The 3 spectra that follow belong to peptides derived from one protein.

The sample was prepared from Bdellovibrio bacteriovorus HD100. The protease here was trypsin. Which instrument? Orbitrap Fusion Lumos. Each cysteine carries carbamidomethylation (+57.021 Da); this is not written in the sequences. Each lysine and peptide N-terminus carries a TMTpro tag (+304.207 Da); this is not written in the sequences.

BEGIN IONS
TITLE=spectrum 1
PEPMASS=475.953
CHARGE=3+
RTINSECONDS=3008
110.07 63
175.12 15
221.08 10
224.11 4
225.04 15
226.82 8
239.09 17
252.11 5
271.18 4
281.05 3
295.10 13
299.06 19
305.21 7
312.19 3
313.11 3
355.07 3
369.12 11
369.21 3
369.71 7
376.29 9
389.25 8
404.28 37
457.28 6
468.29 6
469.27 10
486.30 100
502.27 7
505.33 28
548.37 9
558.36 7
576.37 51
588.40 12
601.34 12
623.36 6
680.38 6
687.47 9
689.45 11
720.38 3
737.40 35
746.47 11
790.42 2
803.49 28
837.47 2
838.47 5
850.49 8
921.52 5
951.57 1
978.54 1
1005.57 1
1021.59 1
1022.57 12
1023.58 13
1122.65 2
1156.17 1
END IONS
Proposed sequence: VTALGGHPTLR (0.99)
Explained peaks:
110.07	H immonium
175.12	y1
252.11	internal GGH
271.18	y2-NH3
305.21	whole tag
312.19	y5++
369.21	y7++
376.29	a1
389.25	y3
404.28	b1
468.29	y4-H2O
469.27	y4-NH3
486.30	y4
505.33	b2
548.37	a3
558.36	b3-H2O
576.37	b3
623.36	y5
680.38	y6
689.45	b4
720.38	y7-NH3
737.40	y7
746.47	b5
803.49	b6
850.49	y8
921.52	y9
1022.57	y10
1023.58	y10 iso1

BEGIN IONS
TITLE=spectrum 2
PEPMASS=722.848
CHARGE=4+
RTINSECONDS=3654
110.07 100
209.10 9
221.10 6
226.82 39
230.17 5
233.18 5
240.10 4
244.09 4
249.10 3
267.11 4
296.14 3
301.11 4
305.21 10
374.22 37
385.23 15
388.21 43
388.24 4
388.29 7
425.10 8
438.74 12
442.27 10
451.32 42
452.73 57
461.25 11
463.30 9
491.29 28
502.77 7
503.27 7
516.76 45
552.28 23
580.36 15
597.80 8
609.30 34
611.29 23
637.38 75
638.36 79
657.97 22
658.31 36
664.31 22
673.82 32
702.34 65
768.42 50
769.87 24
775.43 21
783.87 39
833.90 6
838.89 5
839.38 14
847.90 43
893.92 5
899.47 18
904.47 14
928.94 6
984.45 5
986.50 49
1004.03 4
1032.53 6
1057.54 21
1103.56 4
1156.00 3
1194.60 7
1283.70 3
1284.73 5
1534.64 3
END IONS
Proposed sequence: WFHEQANEGYQHASMMGEK (0.99)
Explained peaks:
110.07	H immonium
209.10	internal HA
244.09	internal NE
249.10	internal HE-H2O
267.11	internal HE
296.14	internal HAS
301.11	internal NEG
305.21	whole tag
388.21	b3++
451.32	y1
452.73	b4++
463.30	a1
491.29	b1
516.76	b5++
552.28	b6++
580.36	y2
597.80	y8++
609.30	b7++
611.29	b12+++
637.38	y3
638.36	b2
673.82	b8++
702.34	b9++
768.42	y4
775.43	b3
783.87	b10++
838.89	b11-H2O++
839.38	b11-NH3++
847.90	b11++
899.47	y5
904.47	b4
928.94	y14++
984.45	y15-NH3++
986.50	y6
1032.53	b5
1057.54	y7
1103.56	b6
1194.60	y8

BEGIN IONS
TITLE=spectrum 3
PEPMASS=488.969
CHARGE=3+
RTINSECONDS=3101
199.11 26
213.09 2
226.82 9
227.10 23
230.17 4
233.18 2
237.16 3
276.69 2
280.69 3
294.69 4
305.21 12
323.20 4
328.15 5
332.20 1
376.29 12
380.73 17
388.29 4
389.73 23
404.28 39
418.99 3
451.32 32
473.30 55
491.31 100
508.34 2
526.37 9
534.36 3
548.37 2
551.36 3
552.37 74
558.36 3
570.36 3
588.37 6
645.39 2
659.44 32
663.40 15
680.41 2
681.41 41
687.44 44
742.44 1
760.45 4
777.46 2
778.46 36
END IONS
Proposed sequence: VSPVPETK (0.99)
Explained peaks:
199.11	internal PE-CO
227.10	internal PE
276.69	y2++
305.21	whole tag
328.15	internal PET
332.20	y3-H2O++
376.29	a1
380.73	y4-H2O++
389.73	y4++
404.28	b1
451.32	y1
473.30	b2-H2O
491.31	b2
534.36	y2-H2O
552.37	y2
570.36	b3-H2O
588.37	b3
659.44	a4
663.40	y3-H2O
681.41	y3
687.44	b4
760.45	y4-H2O
778.46	y4

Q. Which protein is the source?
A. Bacterioferritin (bfr, Q6MMV9).

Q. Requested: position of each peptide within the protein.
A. WFHEQANEGYQHASMMGEK (44-62), VTALGGHPTLR (63-73), VSPVPETK (74-81).

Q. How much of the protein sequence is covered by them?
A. They cover 38 of 142 residues (27%).